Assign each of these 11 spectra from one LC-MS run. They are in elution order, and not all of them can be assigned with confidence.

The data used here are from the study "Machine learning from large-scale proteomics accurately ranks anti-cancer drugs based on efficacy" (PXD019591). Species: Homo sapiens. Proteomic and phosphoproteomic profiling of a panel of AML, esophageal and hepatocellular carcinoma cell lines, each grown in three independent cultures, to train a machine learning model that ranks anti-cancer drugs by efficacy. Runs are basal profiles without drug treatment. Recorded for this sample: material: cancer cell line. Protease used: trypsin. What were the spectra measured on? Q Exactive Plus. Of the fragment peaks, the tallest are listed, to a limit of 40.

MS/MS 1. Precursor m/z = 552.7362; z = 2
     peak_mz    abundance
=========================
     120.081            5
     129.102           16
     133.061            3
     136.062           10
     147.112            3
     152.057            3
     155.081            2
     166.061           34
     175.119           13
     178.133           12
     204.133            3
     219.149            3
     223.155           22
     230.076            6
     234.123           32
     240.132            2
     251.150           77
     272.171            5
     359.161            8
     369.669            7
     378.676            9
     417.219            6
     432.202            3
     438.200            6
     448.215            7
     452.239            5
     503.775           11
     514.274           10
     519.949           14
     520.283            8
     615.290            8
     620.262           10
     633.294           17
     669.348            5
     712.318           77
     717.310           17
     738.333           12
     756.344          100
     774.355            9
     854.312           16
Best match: LHPGTS(ph)C(cam)PR - 60%; alternatively LHPGT(ph)SC(cam)PR - 35%
Annotated peaks for the leading candidate: {"756.344": "y7-H3PO4", "251.150": "b2", "223.155": "a2", "854.312": "y7", "175.119": "y1", "378.676": "y7-H3PO4++", "272.171": "y2", "432.202": "y3"}

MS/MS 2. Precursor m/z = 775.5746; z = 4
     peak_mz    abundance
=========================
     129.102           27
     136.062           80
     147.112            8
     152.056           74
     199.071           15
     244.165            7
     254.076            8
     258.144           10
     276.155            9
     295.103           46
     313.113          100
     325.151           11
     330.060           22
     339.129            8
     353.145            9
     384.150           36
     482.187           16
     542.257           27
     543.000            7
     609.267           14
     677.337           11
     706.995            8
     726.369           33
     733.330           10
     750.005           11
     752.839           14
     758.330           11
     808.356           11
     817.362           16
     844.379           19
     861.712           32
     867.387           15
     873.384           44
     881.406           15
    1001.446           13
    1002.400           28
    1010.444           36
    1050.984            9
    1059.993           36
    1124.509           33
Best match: (pyro)-QSNASS(ph)DVEVEEKETSVSKEDTDHEEK - 75%; alternatively (pyro)-QSNAS(ph)SDVEVEEKETSVSKEDTDHEEK - 20%
Annotated peaks for the leading candidate: {"313.113": "b3", "295.103": "b3-H2O", "1059.993": "y18++", "1010.444": "y17++", "384.150": "b4", "1124.509": "y19++", "1002.400": "y8", "542.257": "y4", "129.102": "y1-H2O", "817.362": "y14++", "199.071": "b2", "881.406": "y15++", "752.839": "y13++", "609.267": "y10++", "1001.446": "y17-H2O++", "758.330": "y6", "750.005": "y19+++", "808.356": "y14-H2O++", "258.144": "y2-H2O", "276.155": "y2", "1050.984": "y18-H2O++", "706.995": "y18+++", "147.112": "y1"}

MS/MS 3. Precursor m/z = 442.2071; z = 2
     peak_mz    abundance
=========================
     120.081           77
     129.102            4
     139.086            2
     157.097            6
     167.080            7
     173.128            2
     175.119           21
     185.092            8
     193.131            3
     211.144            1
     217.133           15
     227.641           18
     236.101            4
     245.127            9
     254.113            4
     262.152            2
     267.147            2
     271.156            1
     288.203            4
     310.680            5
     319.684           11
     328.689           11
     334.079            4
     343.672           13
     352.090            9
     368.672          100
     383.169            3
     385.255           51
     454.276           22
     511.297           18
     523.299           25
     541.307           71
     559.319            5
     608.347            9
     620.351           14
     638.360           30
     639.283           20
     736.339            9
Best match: FPSS(ph)PLR - 99%
Annotated peaks: {"368.672": "y6++", "120.081": "F immonium", "541.307": "y5-H3PO4", "385.255": "y3", "638.360": "y6-H3PO4", "454.276": "y4-H3PO4", "175.119": "y1", "639.283": "y5", "227.641": "y4-H3PO4++", "217.133": "a2", "319.684": "y6-H3PO4++", "352.090": "PSS(ph) internal", "736.339": "y6", "245.127": "b2", "185.092": "PS internal", "167.080": "PS-H2O internal", "157.097": "PS-CO internal", "288.203": "y2", "334.079": "PSS(ph)-H2O internal", "271.156": "y5-H3PO4++", "211.144": "PL internal"}

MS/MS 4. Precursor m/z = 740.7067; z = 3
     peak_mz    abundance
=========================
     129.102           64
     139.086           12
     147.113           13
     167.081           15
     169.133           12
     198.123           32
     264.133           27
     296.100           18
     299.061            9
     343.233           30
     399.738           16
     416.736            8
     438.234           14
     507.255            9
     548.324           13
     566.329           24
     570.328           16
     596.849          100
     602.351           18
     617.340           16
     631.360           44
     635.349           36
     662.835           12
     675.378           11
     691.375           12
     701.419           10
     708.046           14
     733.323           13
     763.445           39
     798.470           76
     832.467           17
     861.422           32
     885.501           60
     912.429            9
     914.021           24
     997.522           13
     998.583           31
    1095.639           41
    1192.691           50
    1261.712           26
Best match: KS(ph)PSGPVKS(ph)PPLSPVGTTPVK - 98%
Annotated peaks: {"596.849": "y12++", "798.470": "y8", "129.102": "y1-H2O", "885.501": "y9", "1192.691": "y12", "631.360": "y13-H3PO4++", "1095.639": "y11", "763.445": "b8-H3PO4", "635.349": "b7-H3PO4", "861.422": "b8", "198.123": "b2-H3PO4", "998.583": "y10", "343.233": "y3", "1261.712": "y13-H3PO4", "566.329": "PSGPVK internal", "914.021": "y19-H3PO4++", "296.100": "b2", "602.351": "y6", "399.738": "y8++", "708.046": "precursor-H3PO4+++", "438.234": "PSGPV internal", "548.324": "y11++", "733.323": "b7", "147.113": "y1", "997.522": "y20-H3PO4++", "662.835": "b13-H3PO4++", "701.419": "y7"}

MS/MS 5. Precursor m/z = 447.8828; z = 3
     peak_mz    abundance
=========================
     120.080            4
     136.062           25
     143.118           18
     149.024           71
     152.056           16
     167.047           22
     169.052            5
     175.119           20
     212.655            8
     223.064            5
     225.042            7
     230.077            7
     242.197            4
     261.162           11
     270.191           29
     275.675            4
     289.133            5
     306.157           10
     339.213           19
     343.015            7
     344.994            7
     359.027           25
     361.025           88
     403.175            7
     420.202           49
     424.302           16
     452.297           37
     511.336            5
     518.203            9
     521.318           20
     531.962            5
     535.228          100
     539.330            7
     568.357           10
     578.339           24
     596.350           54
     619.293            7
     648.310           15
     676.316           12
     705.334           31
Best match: RIS(ph)LSGLDNMR - 99%
Annotated peaks: {"535.228": "y4", "596.350": "b6-H3PO4", "420.202": "y3", "452.297": "b4-H3PO4", "705.334": "y6", "270.191": "b2", "175.119": "y1", "339.213": "b3-H3PO4", "648.310": "y5", "676.316": "b6-H2O", "306.157": "y2", "518.203": "y4-NH3", "619.293": "b5-H2O", "539.330": "b5-H3PO4", "230.077": "DN internal", "403.175": "y3-NH3", "289.133": "y2-NH3", "242.197": "a2"}

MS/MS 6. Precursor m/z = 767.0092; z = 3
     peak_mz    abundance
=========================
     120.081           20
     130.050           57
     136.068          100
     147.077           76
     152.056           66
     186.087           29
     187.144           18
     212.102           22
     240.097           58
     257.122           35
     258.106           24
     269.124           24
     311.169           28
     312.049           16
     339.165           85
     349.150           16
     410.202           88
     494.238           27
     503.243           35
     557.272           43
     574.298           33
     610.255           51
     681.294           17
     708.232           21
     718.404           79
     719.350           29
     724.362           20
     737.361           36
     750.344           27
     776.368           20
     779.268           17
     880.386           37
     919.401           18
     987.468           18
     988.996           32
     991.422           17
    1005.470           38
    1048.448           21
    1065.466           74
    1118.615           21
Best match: QQVAFYGQTLGQAQAHS(ph)QEQ - 90%
Annotated peaks: {"410.202": "b4-NH3", "339.165": "b3-NH3", "147.077": "y1", "1065.466": "y10-H3PO4", "240.097": "b2-NH3", "130.050": "y1-NH3", "610.255": "y5-H3PO4", "557.272": "b5-NH3", "1005.470": "b9-H2O", "880.386": "y8-H3PO4", "737.361": "b6", "257.122": "b2", "574.298": "b5", "186.087": "GQ internal", "719.350": "b6-H2O", "258.106": "y2-H2O", "708.232": "y5", "120.081": "F immonium", "776.368": "b7-H2O", "681.294": "y6-H3PO4", "779.268": "y6", "349.150": "YGQ internal"}

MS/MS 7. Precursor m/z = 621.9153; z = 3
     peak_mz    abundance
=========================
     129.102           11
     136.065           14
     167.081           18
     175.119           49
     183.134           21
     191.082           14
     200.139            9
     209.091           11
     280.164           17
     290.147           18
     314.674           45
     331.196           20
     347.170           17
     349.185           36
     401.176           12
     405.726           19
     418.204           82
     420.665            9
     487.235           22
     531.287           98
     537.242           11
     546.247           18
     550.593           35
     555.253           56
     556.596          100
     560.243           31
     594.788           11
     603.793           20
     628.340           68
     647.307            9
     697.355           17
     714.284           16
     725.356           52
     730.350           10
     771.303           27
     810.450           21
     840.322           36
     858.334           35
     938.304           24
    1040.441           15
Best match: (pyro)-QPS(ph)PSHDGSLS(ph)PLQDR - 85%; alternatively (pyro)-QPSPS(ph)HDGSLS(ph)PLQDR - 15%
Annotated peaks for the leading candidate: {"531.287": "y4", "418.204": "y3", "628.340": "y5", "175.119": "y1", "314.674": "y5++", "349.185": "y6-H3PO4++", "858.334": "b9-H3PO4", "771.303": "b8-H3PO4", "938.304": "b9-H2O", "810.450": "y7-H3PO4", "603.793": "y11-H3PO4++", "405.726": "y7-H3PO4++", "290.147": "y2", "697.355": "y6-H3PO4", "714.284": "b7-H3PO4", "191.082": "b2-H2O", "401.176": "y3-NH3", "209.091": "b2", "647.307": "y12-H3PO4++"}

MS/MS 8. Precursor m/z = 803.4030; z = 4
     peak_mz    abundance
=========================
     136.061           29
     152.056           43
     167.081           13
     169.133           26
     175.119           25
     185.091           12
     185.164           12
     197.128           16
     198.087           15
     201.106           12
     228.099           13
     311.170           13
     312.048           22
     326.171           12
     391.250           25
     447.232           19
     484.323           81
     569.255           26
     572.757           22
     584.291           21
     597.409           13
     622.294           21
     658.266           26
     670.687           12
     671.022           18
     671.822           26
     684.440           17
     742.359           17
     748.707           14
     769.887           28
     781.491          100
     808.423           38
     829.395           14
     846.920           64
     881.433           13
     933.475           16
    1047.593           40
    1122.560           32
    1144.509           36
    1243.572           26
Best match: LVNTLNTIPSLGQS(ph)PGPVVVSNNSSAHGSQR - 85%
Annotated peaks: {"846.920": "y17++", "1144.509": "y11", "1122.560": "y23-H3PO4++", "769.887": "y15++", "671.822": "y13++", "1243.572": "y12", "175.119": "y1", "572.757": "y11++", "584.291": "y5", "622.294": "y12++", "447.232": "y4", "742.359": "y7", "829.395": "y8", "881.433": "y18-H3PO4++", "185.164": "a2"}

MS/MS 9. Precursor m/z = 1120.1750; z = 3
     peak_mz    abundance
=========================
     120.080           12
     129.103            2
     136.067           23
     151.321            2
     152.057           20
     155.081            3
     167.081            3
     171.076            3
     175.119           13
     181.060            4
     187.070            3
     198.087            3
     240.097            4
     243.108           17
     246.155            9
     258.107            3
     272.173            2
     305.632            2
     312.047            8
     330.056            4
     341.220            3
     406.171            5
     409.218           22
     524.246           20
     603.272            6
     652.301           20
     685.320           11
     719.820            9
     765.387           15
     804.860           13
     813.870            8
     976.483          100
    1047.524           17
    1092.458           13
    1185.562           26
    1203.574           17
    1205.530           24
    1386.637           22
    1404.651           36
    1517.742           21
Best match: QNPTVGSHC(cam)AGLFSTSVLGGSSS(ph)APNLQDYAR - 40%; alternatively QNPTVGSHC(cam)AGLFSTSVLGGSS(ph)SAPNLQDYAR - 35%; alternatively QNPTVGSHC(cam)AGLFSTSVLGGS(ph)SSAPNLQDYAR - 10%
Annotated peaks for the leading candidate: {"976.483": "y8", "1404.651": "y14-H3PO4", "1205.530": "b12-NH3", "409.218": "y3", "1517.742": "y15-H3PO4", "652.301": "y5", "524.246": "y4", "1203.574": "y11-H3PO4", "1047.524": "y9", "243.108": "b2", "765.387": "y6", "175.119": "y1", "1092.458": "b11-NH3", "120.080": "F immonium", "685.320": "b13++", "246.155": "y2", "813.870": "b16-H2O++", "603.272": "b12-NH3++"}

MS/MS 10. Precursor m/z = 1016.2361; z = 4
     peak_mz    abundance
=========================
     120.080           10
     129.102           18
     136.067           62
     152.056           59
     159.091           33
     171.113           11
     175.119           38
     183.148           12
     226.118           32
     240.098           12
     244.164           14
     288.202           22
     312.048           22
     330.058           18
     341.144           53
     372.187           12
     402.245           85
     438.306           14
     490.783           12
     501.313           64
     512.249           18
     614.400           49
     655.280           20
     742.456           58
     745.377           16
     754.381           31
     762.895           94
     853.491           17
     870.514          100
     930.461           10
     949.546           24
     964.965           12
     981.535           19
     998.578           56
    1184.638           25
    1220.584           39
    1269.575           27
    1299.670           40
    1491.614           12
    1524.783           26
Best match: VAYEGS(ph)DSEKGEGAEPLKVPVWEPQDWQQQLVNIR - 45%; alternatively VAYEGSDS(ph)EKGEGAEPLKVPVWEPQDWQQQLVNIR - 45%
Annotated peaks for the leading candidate: {"870.514": "y7", "762.895": "y12++", "402.245": "y3", "501.313": "y4", "742.456": "y6", "998.578": "y8", "341.144": "PQD internal", "614.400": "y5", "1299.670": "y10", "1220.584": "b23-H3PO4++", "175.119": "y1", "159.091": "W immonium", "226.118": "PQ internal", "754.381": "y12-NH3++", "1269.575": "b23++", "1524.783": "y12", "1184.638": "y9", "288.202": "y2", "655.280": "PQDWQ internal", "981.535": "y8-NH3", "512.249": "PVWE internal", "853.491": "y7-NH3", "438.306": "PLKV internal", "964.965": "b19-H3PO4++", "1491.614": "b15-H3PO4", "372.187": "KGEG internal", "171.113": "b2"}

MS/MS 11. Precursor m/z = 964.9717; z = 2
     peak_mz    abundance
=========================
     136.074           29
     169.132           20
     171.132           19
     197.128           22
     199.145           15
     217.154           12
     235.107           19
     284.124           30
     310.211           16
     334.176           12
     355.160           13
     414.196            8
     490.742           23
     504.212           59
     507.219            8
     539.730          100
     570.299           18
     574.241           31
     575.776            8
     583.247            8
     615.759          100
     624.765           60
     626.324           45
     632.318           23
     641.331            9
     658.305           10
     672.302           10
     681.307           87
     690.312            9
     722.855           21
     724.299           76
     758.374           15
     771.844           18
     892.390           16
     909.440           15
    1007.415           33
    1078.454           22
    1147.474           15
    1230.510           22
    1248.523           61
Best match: RLS(ph)TADPADASTIYAVVV - 60%; alternatively RLST(ph)ADPADASTIYAVVV - 40%
Annotated peaks for the leading candidate: {"539.730": "b10++", "681.307": "b13-H2O++", "724.299": "b6", "1248.523": "b12-H2O", "624.765": "b12-H2O++", "504.212": "b9++", "626.324": "b6-H3PO4", "1007.415": "b9", "574.241": "b11-H2O++", "284.124": "ADP internal", "136.074": "Y immonium", "490.742": "b10-H3PO4++", "1078.454": "b10", "722.855": "b14-H3PO4++", "235.107": "YA internal", "771.844": "b14++", "892.390": "b8", "199.145": "y2-H2O", "909.440": "b9-H3PO4", "758.374": "b15-H3PO4++", "1147.474": "b11-H2O", "355.160": "ADPA internal", "217.154": "y2", "334.176": "YAV internal", "690.312": "b13++", "583.247": "b11++"}